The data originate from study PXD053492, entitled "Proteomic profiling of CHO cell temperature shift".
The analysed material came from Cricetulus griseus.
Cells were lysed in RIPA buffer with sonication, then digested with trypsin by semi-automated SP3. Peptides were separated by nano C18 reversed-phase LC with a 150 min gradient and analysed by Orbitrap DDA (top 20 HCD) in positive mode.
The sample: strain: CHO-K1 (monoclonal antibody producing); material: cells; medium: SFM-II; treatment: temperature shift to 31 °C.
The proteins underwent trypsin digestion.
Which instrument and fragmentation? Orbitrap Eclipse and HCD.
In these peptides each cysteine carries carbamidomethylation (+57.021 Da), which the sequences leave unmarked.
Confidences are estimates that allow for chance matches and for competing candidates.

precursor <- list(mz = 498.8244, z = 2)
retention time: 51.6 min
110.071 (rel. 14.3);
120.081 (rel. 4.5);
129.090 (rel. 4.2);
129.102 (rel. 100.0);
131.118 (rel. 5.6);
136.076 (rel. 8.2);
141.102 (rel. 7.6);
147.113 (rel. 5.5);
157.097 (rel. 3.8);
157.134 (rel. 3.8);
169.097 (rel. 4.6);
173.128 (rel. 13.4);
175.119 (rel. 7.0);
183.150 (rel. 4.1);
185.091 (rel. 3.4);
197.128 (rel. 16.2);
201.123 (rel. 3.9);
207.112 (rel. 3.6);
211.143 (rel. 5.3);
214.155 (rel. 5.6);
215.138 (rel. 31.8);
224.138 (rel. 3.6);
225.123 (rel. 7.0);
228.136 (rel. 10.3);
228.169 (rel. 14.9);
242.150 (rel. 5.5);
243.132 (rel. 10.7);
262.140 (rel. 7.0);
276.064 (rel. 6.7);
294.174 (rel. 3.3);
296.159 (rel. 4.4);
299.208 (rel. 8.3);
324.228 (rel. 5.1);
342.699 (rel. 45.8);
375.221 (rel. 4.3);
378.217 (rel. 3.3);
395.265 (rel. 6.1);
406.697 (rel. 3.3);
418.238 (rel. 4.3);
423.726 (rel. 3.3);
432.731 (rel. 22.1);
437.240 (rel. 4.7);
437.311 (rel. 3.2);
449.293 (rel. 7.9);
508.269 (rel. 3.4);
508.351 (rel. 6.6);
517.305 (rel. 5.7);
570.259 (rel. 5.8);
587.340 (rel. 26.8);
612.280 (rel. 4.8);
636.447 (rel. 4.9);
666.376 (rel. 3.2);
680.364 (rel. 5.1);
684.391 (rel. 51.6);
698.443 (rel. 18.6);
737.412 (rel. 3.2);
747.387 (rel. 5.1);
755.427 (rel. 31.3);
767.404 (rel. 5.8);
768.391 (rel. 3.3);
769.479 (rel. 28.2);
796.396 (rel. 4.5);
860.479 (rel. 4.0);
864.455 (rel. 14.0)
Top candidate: VKAPLLLKD (prob. 0.90)
Molecular formula: C47H85N11O12 | Monoisotopic mass: 995.6379 Da | Error: -3.7 ppm | Share of listed intensity explained: 14% | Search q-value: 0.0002 | Source protein: protein deglycase (Park7, G3IEU2) | Species: Cricetulus griseus | Measured neutral mass: 995.634 Da | Residues the ladder does not order: P4-L6, K8-D9
Annotated peaks: b2-NH3 = 211.143, b2 = 228.169, y2 = 262.140, b3 = 299.208, y3 = 375.221, y8^2 = 449.293, y6 = 698.443, y7 = 769.479